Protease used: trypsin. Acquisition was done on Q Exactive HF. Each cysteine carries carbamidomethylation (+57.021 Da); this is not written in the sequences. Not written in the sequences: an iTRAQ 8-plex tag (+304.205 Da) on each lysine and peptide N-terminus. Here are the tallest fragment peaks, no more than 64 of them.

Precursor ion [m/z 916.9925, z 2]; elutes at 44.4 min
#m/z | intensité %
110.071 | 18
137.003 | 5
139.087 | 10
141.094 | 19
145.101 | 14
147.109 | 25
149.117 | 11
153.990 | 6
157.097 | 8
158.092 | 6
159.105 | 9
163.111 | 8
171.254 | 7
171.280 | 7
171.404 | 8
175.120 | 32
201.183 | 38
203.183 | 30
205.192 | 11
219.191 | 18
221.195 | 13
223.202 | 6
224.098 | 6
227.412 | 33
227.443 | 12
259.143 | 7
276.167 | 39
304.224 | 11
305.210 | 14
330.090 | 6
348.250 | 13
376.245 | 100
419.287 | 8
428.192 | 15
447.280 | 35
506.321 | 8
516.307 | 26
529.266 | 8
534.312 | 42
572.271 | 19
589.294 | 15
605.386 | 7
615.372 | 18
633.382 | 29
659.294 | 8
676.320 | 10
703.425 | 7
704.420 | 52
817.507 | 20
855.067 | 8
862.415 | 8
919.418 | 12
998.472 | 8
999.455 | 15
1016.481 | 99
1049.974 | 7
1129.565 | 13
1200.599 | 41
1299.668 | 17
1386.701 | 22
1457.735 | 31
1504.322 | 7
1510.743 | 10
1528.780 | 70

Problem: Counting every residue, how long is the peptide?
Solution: The peptide has 15 residues.

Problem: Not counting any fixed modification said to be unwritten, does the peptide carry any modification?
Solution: Negative.

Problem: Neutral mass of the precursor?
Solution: In daltons, 1831.970, from (m/z − 1.00728) × 2.

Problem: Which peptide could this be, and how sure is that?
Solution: AASVALPGWSPSETR, probability 0.99

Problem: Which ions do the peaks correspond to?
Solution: 158.092 -> y1-NH3, 175.120 -> y1, 259.143 -> y2-NH3, 276.167 -> y2, 305.210 -> tag ion, 348.250 -> a1, 376.245 -> b1, 419.287 -> a2, 428.192 -> int PGWS, 447.280 -> b2, 506.321 -> a3, 516.307 -> b3-H2O, 534.312 -> b3, 572.271 -> y5-NH3, 589.294 -> y5, 615.372 -> b4-H2O, 633.382 -> b4, 659.294 -> y6-NH3, 676.320 -> y6, 704.420 -> b5, 817.507 -> b6, 862.415 -> y7, 919.418 -> y8, 998.472 -> y9-H2O, 999.455 -> y9-NH3, 1016.481 -> y9, 1129.565 -> y10, 1200.599 -> y11, 1299.668 -> y12, 1386.701 -> y13, 1457.735 -> y14